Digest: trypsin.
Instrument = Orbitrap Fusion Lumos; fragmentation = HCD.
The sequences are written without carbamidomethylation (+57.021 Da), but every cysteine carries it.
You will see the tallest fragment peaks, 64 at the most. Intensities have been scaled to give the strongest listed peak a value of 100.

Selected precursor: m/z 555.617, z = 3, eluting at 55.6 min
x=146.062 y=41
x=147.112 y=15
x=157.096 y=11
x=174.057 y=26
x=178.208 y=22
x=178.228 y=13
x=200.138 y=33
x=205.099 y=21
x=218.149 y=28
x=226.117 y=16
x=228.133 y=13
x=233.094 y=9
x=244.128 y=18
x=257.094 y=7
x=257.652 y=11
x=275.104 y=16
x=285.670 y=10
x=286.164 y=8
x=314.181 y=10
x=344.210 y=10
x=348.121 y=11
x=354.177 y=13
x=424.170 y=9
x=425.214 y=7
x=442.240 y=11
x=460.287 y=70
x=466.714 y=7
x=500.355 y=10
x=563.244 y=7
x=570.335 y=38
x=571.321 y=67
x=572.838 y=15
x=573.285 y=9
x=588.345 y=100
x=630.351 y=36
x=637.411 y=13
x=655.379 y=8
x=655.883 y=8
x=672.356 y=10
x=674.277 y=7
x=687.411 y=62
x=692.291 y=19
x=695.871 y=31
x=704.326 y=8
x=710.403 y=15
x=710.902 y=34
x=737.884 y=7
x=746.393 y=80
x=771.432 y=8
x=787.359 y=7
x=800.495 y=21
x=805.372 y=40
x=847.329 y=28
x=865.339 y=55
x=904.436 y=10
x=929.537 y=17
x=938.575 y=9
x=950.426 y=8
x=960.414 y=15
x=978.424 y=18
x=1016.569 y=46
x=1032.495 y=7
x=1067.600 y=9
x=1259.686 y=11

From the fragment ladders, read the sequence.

Charge 3+ and m/z 555.617 put the neutral mass of the precursor at 1663.829 Da.

We read the y series from the C-terminus, starting from water plus a proton (19.018):
y1 147.112: +128.094 = K
y2 218.149: +71.037 = A
y? 460.287: +242.138 = a gap that fits E + L/I, or K + N (order open)
y? 588.345: +128.058 = Q
y? 687.411: +99.066 = V
y? 800.495: +113.084 = L/I
y? 929.537: +129.042 = E
y? 1016.569: +87.032 = S
y? 1259.686: +243.117 = a gap that fits D + K, or G + W, or R + S (order open)
From the end of the y ladder to the whole peptide (MH+): 405.15 = a gap, not read here

Start at 1.007 (a proton) and follow the b series from the N-terminus:
b1 174.057: +173.050 = M with the terminal +42.01
b2 275.104: +101.047 = T
b? 865.339: +590.235 = a gap, not read here
b? 978.424: +113.085 = L/I

Across the two ladders, b 275.104 to the complement of y 1259.686: 131.05 = M

Result: (ac)-MTM<gap 243.117>SELVQ<gap 242.138>AK, incomplete where a mass is shown. Read L as L or I.

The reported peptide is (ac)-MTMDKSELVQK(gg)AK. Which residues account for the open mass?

DK weighs 243.122, for the gap of 243.117.
K(gg) weighs 242.138, for the gap of 242.138.
The whole peptide comes to 1663.827 Da, against 1663.829 measured.

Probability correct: 98%
Ions assigned: 588.35 y4 | 746.39 y12 2+ | 460.29 y3 | 571.32 y4-NH3 | 687.41 y5 | 865.34 b7 | 1016.57 y8 | 146.06 a1 | 570.34 y4-H2O | 630.35 y10 2+ | 200.14 y2-H2O | 695.87 y11 2+ | 847.33 b7-H2O | 218.15 y2 | 174.06 b1 | 205.10 internal TM-CO | 800.50 y6 | 978.42 b8 | 244.13 internal DK | 929.54 y7 | 275.10 b2 | 572.84 y9 2+ | 960.41 b8-H2O | 147.11 y1 | 228.13 internal VQ | 442.24 internal QK(gg)A | 1259.69 y10 | 348.12 internal TMD | 314.18 internal K(gg)A | 344.21 y5 2+ | 233.09 internal TM | 424.17 b7-H2O 2+ | 950.43 a8 | 286.16 y4-NH3 2+ | 257.09 b2-H2O | 737.88 y12-NH3 2+